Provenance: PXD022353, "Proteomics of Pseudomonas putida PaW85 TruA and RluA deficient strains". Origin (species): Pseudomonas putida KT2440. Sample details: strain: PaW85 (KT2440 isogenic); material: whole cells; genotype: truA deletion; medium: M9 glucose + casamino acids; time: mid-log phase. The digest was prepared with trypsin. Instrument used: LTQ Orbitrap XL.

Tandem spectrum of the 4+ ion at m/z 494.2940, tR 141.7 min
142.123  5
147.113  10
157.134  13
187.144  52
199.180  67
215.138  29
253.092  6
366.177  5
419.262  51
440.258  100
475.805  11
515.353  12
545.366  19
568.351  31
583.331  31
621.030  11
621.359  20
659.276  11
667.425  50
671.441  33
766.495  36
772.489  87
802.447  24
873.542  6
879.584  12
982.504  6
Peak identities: 440.258 [y4], 568.351 [y5 +K], 667.425 [y6 +V], 766.495 [y7 +V], 879.584 [y8 +L], 545.366 [y10 2+ +PL], 583.331 [y15 3+], 621.030 [y16 3+ +L], 982.504 [b8], 199.180 [a2], 621.359 [y16 3+ 13C]
Proposed sequence: LLNRMPC[+57.0215]PLLVVKPAPR
Conf.: 99%
Modified residues: carbamidomethylation on C7
Chemical formula: C89H156N26O20S2
Theoretical neutral mass: 1973.1431 Da
Backbone bonds with an ion: 9 of 16
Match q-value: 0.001
Protein's organism: Pseudomonas putida
Measured neutral mass: 1973.147 Da
Order taken from the database: N3-C7, P14-R17